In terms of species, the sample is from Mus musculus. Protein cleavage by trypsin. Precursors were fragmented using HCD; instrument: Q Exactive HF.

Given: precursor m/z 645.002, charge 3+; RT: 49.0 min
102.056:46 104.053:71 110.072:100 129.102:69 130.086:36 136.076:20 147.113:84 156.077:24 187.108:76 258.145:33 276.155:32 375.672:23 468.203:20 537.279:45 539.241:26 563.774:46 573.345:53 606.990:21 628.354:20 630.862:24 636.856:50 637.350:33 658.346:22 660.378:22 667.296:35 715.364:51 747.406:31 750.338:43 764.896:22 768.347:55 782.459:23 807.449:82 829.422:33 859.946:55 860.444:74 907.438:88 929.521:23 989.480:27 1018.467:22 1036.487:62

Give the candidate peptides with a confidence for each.
DVSVRLHHELENVEEK
Match confidence: secure
Close rivals: -

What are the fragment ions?
102.06 (imm(E)); 110.07 (imm(H)); 129.10 (y1-18); 130.09 (y1-17); 147.11 (y1); 187.11 (a2); 258.15 (y2-18); 276.16 (y2); 537.28 (b9(2+)); 563.77 (y9(2+)); 658.35 (b11(2+)); 715.36 (b12(2+)); 764.90 (b13(2+)); 807.45 (b7); 829.42 (b14(2+)); 859.95 (y14(2+)); 860.44 (y7); 989.48 (y8)
Probably mixed in: AMHQAQTMEGCSSPMVVK, charge 3, m/z 645.63; its peaks: 468.20 (b4); 539.24 (b5); 573.35 (y5); 660.38 (y6); 667.30 (b6); 747.41 (y7); 768.35 (b7); 907.44 (y9); 1036.49 (y10)